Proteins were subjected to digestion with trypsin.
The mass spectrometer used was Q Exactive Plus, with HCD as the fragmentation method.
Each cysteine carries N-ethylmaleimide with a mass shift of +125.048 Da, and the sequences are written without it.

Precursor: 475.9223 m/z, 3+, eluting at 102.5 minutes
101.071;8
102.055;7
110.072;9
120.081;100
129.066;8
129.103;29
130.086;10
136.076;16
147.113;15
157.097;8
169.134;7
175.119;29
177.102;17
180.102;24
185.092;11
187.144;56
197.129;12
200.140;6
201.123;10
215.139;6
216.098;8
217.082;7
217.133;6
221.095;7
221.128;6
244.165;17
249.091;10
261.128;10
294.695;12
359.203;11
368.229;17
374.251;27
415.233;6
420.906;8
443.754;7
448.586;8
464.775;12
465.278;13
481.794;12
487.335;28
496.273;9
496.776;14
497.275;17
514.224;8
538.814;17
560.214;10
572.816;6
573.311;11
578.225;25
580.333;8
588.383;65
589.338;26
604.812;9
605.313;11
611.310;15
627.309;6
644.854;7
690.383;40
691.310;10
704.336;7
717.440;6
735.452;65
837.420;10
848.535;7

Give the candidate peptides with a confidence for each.
1. M[Oxidation]TTNNIFTIAKR [firm]

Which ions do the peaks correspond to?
{"F immonium": 120.081, "y1": 175.119, "b2-CH4SO": 185.092, "internal TI-CO": 187.144, "internal TI-H2O": 197.129, "internal AK": 200.140, "internal TI": 215.139, "internal TN": 216.098, "a2": 221.095, "b2": 249.091, "y5++": 294.695, "y6++": 368.229, "y3": 374.251, "y8++": 481.794, "y4": 487.335, "b5-CH4SO": 514.224, "y9++": 538.814, "b5-H2O": 560.214, "b5": 578.225, "y10-H2O++": 580.333, "y5": 588.383, "y10++": 589.338, "b6-CH4SO": 627.309, "b6": 691.310, "y6-H2O": 717.440, "y6": 735.452, "y7": 848.535}

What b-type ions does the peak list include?
b2, b5 and b6.

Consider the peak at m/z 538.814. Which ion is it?
m/z 538.814, ion y9++, the last 9 residues (NNIFTIAKR), charge 2+.

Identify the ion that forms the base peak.
m/z 120.081 is assigned as F immonium, that is, the immonium ion of phenylalanine.